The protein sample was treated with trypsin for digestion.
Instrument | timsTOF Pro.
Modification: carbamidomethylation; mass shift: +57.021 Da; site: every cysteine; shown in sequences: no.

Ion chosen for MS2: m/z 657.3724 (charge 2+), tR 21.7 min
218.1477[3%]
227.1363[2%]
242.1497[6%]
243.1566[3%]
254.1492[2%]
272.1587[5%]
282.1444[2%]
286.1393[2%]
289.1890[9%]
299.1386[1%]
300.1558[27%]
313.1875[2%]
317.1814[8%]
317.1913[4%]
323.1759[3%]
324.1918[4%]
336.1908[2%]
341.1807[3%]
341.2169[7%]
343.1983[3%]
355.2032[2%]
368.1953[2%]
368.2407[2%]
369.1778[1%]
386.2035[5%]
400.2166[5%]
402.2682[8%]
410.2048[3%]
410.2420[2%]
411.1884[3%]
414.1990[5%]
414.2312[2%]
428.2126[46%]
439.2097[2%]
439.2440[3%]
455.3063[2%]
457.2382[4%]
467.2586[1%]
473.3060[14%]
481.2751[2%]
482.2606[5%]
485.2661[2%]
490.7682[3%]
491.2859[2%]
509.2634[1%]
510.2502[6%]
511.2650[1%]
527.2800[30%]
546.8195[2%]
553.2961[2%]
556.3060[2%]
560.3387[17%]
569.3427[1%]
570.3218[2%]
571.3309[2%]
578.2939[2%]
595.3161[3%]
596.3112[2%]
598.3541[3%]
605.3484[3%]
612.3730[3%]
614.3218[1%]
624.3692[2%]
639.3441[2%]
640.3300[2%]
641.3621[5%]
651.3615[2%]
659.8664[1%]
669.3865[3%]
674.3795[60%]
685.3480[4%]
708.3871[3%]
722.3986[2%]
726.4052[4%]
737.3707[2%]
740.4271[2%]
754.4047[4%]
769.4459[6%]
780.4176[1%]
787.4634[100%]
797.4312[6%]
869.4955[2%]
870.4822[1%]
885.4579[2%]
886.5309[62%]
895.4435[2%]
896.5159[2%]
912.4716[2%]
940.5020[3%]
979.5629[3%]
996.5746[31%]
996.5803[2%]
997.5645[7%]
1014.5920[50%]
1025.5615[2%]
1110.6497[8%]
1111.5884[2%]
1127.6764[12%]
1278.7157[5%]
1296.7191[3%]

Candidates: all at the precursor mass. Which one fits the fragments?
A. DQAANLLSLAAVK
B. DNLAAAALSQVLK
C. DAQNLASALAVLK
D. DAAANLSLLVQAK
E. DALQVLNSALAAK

Answer E: DALQVLNSALAAK. b and y ions matched in the spectrum: 0 for A, 1 for B, 1 for C, 2 for D and 16 for E.

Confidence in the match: 99%
Identified fragments:
- 218.1477: y2+
- 242.1497: internal LQ
- 272.1587: a3+
- 282.1444: b3-H2O+
- 289.1890: y3+
- 300.1558: b3+
- 313.1875: internal ALQ
- 341.2169: internal LQV
- 343.1983: internal SALA
- 386.2035: internal LNSA
- 400.2166: a4+
- 402.2682: y4+
- 410.2048: b4-H2O+
- 411.1884: b4-NH3+
- 414.2312: internal VLNS
- 428.2126: b4+
- 473.3060: y5+
- 509.2634: b5-H2O+
- 510.2502: b5-NH3+
- 527.2800: b5+
- 560.3387: y6+
- 674.3795: y7+
- 737.3707: b7-NH3+
- 754.4047: b7+
- 769.4459: y8-H2O+
- 787.4634: y8+
- 869.4955: y9-NH3+
- 886.5309: y9+
- 895.4435: b9-NH3+
- 912.4716: b9+
- 996.5803: y10-H2O+
- 997.5645: y10-NH3+
- 1014.5920: y10+
- 1025.5615: b10+
- 1110.6497: y11-NH3+
- 1127.6764: y11+